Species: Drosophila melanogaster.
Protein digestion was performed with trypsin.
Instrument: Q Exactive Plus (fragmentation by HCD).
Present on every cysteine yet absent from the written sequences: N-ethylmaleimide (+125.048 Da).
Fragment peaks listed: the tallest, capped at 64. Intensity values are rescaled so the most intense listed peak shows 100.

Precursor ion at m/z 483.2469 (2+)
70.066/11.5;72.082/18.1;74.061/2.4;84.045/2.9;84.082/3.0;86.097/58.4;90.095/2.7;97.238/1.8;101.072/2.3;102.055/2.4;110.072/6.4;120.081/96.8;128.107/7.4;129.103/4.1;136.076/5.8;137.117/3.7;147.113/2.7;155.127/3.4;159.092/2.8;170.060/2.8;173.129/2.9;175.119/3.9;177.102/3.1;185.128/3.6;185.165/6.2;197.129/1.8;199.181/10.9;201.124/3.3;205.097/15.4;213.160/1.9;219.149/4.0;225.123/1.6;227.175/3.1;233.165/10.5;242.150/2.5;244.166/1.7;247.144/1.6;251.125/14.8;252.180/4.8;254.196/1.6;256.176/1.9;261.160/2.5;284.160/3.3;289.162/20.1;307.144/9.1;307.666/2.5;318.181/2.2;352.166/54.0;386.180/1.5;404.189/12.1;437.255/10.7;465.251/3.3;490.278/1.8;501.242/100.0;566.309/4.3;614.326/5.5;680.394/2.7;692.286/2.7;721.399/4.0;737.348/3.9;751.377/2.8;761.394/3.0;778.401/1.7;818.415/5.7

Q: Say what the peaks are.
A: imm P = 70.066, imm L/I = 86.097, imm F = 120.081, y1 = 175.119, a2 = 177.102, b2 = 205.097, internal FI-CO = 233.165, y5 2+ = 251.125, internal FI = 261.160, y3 = 289.162, y6 2+ = 307.666, internal GFI = 318.181, b3 = 352.166, y4-H2O = 386.180, y4 = 404.189, a4 = 437.255, b4 = 465.251, y5 = 501.242, y6 = 614.326, y7 = 761.394, y8 = 818.415

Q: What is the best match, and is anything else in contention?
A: FGFIPN[+0.9840]GGR
Certainty: 0.99